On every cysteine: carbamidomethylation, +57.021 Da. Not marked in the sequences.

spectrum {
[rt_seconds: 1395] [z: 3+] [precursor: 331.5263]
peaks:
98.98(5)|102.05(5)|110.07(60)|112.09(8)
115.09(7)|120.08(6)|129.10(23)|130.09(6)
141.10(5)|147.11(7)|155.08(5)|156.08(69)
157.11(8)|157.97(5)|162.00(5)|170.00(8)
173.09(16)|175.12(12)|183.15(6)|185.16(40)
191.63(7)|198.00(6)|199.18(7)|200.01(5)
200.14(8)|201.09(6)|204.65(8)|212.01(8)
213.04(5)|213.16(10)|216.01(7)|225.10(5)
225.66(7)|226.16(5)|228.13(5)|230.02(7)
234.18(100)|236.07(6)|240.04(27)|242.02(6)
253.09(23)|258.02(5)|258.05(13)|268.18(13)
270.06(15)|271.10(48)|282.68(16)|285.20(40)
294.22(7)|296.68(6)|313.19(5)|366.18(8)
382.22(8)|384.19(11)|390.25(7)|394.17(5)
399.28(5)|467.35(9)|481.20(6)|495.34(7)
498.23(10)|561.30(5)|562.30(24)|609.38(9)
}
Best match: RKPLNIDH
Match confidence: 0.99
Modified residues: none | Calculated mass: 991.5563 Da | Precursor error: +0.8 ppm | Source protein: Troponin T, fast skeletal muscle (Tnnt3, Q9QZ47) | Residues: 197-204 | Species: Mus musculus | Cleavage: one end was not made by the enzyme | Order taken from the database: R1-K2
What each peak is: y1 +H = 156.08, y2 +D = 271.10, y3 +I = 384.19, y4 +N = 498.23, b2 +RK = 285.20, b3++ +P = 191.63, b4 +L = 495.34, b5 +N = 609.38, y2-H2O = 253.09, y3-H2O = 366.18, y4-NH3 = 481.20, b2-NH3 = 268.18, b5-NH3++ = 296.68, a4 = 467.35, immonium H = 110.07, immonium R-NH3 = 112.09

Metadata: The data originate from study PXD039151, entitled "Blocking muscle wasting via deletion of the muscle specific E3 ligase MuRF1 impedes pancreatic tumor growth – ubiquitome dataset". The sample was prepared from Mus musculus. Proteolysis was carried out with trypsin. Mass spectrometer Orbitrap Fusion Lumos, fragmentation HCD.